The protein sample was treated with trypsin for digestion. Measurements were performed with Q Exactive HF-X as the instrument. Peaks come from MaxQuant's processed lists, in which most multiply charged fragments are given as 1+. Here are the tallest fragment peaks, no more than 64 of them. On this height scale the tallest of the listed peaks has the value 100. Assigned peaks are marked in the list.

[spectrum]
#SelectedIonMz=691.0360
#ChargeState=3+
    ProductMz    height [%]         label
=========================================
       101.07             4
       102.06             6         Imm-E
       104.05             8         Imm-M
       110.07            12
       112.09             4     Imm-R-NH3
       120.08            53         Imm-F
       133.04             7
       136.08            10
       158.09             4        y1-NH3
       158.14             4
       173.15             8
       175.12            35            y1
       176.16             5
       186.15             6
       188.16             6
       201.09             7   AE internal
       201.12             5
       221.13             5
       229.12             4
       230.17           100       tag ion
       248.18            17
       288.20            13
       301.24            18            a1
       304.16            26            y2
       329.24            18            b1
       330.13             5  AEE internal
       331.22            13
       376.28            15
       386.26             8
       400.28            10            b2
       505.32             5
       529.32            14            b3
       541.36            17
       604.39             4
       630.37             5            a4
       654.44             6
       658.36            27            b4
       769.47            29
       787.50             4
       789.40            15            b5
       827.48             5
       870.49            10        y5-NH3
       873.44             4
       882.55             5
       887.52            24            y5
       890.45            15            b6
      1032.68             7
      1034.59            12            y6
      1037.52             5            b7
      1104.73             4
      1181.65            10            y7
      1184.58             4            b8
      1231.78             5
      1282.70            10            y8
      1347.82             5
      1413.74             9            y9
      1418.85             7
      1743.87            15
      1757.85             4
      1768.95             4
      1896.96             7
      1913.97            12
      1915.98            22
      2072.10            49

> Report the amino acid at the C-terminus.
R = arginine.

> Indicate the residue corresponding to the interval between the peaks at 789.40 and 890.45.
The step is 101.05; threonine (T) has residue mass 101.05 and matches it.

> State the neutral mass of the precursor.
(m/z − 1.00728) × 3 = 2070.086 Da.

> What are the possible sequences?
[TMT6plex]-VAEEMTFFPK[TMT6plex]EER (high)

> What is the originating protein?
Torsin-1A (TOR1A, O14656), residues 300 to 312.

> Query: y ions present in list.
y1, y2, y5, y6, y7, y8 and y9.

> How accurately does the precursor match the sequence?
0.0 ppm, based on a calculated m/z of 691.0360.

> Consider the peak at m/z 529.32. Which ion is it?
The signal at m/z 529.32 corresponds to b3, namely the first 3 residues (VAE), charge 1+.